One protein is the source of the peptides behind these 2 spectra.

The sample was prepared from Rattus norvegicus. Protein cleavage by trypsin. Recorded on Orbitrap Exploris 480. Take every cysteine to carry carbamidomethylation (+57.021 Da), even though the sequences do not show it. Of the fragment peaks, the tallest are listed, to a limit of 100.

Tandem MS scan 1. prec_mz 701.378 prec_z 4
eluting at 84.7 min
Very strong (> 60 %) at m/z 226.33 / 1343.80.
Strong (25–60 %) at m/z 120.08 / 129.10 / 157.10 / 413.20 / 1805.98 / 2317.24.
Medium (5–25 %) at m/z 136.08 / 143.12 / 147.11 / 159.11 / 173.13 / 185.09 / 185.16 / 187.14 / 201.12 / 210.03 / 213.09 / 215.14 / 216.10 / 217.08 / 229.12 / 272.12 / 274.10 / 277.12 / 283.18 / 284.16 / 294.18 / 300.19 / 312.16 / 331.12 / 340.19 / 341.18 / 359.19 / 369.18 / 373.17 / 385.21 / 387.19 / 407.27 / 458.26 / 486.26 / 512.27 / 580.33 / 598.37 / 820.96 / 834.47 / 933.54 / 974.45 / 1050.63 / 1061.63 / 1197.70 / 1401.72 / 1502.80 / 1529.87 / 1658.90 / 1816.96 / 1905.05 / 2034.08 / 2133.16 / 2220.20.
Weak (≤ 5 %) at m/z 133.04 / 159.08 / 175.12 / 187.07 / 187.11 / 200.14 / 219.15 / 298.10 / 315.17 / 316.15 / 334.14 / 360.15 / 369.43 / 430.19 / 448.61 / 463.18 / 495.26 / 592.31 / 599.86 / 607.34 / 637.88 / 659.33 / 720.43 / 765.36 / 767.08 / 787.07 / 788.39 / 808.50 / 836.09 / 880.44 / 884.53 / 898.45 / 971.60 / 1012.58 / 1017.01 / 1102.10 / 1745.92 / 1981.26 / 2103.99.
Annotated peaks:
* 1343.80 = y12
* 120.08 = Imm-F
* 2317.24 = y21
* 129.10 = a2
* 1805.98 = y16
* 413.20 = PSVE internal
* 157.10 = b2
* 373.17 = b4
* 2034.08 = y18
* 1658.90 = y15
* 185.09 = PS internal
* 1529.87 = y14
* 1905.05 = y17
* 274.10 = GDT internal
* 486.26 = b5
* 2220.20 = y20
* 458.26 = a5
* 294.18 = y2
* 147.11 = y1
* 2133.16 = y19
* 284.16 = PSV internal
* 272.12 = b3
* 512.27 = PSVEV internal
* 277.12 = FE internal
* 229.12 = VE internal
* 283.18 = PGK internal
* 387.19 = GDTI internal
* 933.54 = y8
* 407.27 = y3
* 1061.63 = y9
* 187.14 = TI-CO internal
* 215.14 = TI internal
* 217.08 = DT internal
* 834.47 = y7
* 820.96 = y15-H2O++
* 159.11 = SV-CO internal
* 1102.10 = y20-NH3++
* 316.15 = SVE internal
* 448.61 = y12+++
* 607.34 = y5
* 159.08 = EG-CO internal
* 463.18 = FEGE internal
* 880.44 = b9-H2O
* 334.14 = FEG internal
* 187.07 = EG internal
* 898.45 = b9
* 720.43 = y6
* 187.11 = SV internal
Leading candidate: VGDTIPSVEVFEGEPGKKVNLAELFK
How sure: 99%
Another precursor seems to contribute: SLVFPDLSEASGVDDLFQSAKPRPTK, charge 4, m/z 701.87; its peaks: b2 201.12, b3 300.19, y5 598.37, y8 884.53, y9 1012.58, y13 1502.80, y16 1745.92, y17 1816.96

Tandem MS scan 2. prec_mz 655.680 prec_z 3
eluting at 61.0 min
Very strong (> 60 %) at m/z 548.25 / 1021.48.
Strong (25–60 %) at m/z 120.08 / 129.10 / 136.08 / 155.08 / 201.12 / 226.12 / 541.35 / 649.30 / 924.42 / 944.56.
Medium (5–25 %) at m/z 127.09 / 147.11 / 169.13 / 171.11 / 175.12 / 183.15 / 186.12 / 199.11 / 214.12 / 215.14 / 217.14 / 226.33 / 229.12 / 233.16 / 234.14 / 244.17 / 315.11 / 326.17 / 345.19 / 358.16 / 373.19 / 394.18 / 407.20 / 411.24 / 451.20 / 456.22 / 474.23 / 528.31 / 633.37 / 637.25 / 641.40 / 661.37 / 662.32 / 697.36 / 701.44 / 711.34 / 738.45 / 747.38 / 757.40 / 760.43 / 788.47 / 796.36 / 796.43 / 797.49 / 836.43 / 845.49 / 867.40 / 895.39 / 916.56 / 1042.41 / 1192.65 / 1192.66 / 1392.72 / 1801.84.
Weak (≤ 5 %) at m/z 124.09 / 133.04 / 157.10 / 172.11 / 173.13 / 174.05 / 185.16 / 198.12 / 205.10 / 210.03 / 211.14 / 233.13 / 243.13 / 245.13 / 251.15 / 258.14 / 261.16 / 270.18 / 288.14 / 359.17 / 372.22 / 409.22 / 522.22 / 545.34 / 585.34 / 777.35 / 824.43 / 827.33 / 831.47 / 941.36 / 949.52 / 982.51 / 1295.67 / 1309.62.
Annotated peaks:
* 1021.48 = y10
* 548.25 = y5
* 120.08 = Imm-F
* 129.10 = y1-H2O
* 924.42 = y9
* 226.12 = b2-H2O
* 155.08 = PG internal
* 944.56 = b9
* 649.30 = y6
* 916.56 = a9
* 845.49 = b8
* 147.11 = y1
* 796.36 = y7
* 867.40 = y8
* 186.12 = KG internal
* 528.31 = b5
* 788.47 = b7
* 127.09 = PG-CO internal
* 373.19 = PGAF internal
* 171.11 = TP-CO internal
* 641.40 = b6
* 451.20 = y4
* 474.23 = PGAFT internal
* 394.18 = y3
* 199.11 = TP internal
* 315.11 = PGC internal
* 233.16 = LF-CO internal
* 411.24 = b4-H2O
* 234.14 = y2
* 205.10 = FG internal
* 372.22 = b3
* 157.10 = GV internal
* 261.16 = LF internal
* 585.34 = b12++
* 133.04 = Imm-C(cam)
* 270.18 = GVL internal
Leading candidate: DKKGVLFGVPGAFTPGCSK
How sure: 99%

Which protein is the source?
Peroxiredoxin-5, mitochondrial (Prdx5, Q9R063).

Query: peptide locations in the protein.
VGDTIPSVEVFEGEPGKKVNLAELFK (57-82), DKKGVLFGVPGAFTPGCSK (83-101).

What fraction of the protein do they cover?
21% (45 of 213 residues).